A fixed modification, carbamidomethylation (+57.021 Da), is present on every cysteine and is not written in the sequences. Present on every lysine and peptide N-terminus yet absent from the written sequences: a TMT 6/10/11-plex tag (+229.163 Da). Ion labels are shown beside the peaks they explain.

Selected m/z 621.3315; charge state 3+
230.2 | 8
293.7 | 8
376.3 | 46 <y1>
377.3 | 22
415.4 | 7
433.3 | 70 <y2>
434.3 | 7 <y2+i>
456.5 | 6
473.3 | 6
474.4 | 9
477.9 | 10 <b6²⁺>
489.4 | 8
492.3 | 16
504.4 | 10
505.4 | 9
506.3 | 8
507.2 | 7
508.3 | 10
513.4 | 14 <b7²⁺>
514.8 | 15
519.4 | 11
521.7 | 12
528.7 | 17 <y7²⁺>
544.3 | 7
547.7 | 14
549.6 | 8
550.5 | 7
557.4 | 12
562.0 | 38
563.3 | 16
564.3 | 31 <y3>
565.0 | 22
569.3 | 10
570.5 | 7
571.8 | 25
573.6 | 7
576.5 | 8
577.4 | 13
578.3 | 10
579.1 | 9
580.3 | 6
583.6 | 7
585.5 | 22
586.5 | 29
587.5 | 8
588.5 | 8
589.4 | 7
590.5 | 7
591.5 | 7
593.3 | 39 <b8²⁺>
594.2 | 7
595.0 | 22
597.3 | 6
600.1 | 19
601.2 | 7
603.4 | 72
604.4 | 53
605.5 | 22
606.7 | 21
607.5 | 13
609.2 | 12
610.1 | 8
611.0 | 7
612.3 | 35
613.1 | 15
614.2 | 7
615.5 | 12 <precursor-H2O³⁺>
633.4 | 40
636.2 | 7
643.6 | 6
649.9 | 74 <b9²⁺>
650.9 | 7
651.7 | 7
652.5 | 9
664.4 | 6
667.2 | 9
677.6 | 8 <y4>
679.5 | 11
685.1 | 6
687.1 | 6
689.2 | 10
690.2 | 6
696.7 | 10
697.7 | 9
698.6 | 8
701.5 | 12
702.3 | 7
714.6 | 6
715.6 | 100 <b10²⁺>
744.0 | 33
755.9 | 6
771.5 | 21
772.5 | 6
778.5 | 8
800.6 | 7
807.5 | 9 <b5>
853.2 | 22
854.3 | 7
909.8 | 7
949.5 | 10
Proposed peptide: M(+15.99)VMTVFACLMGK (70%); alternatively MVM(+15.99)TVFACLMGK (20%)
The peaks do not settle the modification site.
Neutral mass: 1860.973 Da

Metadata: In terms of species, the sample is from Homo sapiens. Proteins were digested with trypsin. Instrument: Orbitrap Fusion Lumos, CID. Fragments were measured at unit resolution, so match them within 0.5 m/z.